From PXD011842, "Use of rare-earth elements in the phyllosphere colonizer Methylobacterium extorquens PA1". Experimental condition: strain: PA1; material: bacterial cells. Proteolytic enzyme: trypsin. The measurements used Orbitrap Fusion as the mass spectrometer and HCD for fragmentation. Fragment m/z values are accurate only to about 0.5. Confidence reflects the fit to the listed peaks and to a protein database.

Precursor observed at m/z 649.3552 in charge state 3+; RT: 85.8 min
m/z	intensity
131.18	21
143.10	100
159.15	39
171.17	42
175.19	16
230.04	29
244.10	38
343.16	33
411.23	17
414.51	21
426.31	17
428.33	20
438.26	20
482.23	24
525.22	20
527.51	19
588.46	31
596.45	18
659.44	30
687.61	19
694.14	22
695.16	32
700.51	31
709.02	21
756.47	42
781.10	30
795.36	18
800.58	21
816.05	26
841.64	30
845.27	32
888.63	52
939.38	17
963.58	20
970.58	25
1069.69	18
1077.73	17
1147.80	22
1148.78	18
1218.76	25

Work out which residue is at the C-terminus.
R, that is, arginine.

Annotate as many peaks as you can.
175.19 -> y1 +R | 588.46 -> y4 +HYL | 687.61 -> y5 +V | 800.58 -> y6 +L | 963.58 -> y7 +Y | 1147.80 -> y9 +AL | 1218.76 -> y10 +A | 659.44 -> y11 2+ +V | 695.16 -> y12 2+ +A | 781.10 -> y14 2+ +GD | 845.27 -> y16 2+ +GA | 888.63 -> y17 2+ +S | 171.17 -> b2 +AV | 143.10 -> a2 | 1148.78 -> y9 M+1

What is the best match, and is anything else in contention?
AVSGAGDAVAALYLVHYLR 0.99